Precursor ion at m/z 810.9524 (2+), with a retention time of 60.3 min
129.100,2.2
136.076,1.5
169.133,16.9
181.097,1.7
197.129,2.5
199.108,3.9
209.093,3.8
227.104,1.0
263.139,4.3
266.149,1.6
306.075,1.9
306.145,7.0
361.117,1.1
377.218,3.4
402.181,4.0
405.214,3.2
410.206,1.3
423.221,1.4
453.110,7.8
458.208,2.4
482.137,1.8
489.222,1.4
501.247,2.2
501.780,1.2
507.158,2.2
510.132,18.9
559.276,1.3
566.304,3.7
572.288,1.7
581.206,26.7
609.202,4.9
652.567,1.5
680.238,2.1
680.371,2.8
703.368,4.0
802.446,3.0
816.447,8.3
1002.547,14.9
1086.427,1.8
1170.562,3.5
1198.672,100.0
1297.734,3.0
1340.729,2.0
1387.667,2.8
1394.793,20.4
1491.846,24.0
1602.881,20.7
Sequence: EPPVPVSVLHRFPF - firm
Modifications: none
Formula: C79H117N19O18
Theoretical neutral mass: 1619.8824 Da
Precursor error: +4.8 ppm
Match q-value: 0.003
Protein: Polyamine-transporting ATPase 13A2 (ATP13A2, Q9NQ11)
Residues: 617-630
Taxon: Homo sapiens
Observed mass: 1619.890 Da
Stretches of unproven order: P5-V6, S7-V8, P13-F14
Identified fragments:
ion	m/z
internal-PV-CO	169.133
internal-PV	197.129
a2	199.108
b2-H2O	209.093
b2	227.104
y2	263.139
b3-H2O	306.145
b4-H2O	405.214
y3	410.206
b4	423.221
y8(2+)	501.780
y4	566.304
y5	703.368
y6	816.447
y8	1002.547
y10	1198.672
y11	1297.734
y12	1394.793
y13	1491.846

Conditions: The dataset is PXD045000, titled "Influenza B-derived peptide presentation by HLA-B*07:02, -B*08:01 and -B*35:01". Material from Homo sapiens was analysed. Data were acquired on peptides that had not been treated with a protease. The experiment used Q Exactive as its mass spectrometer.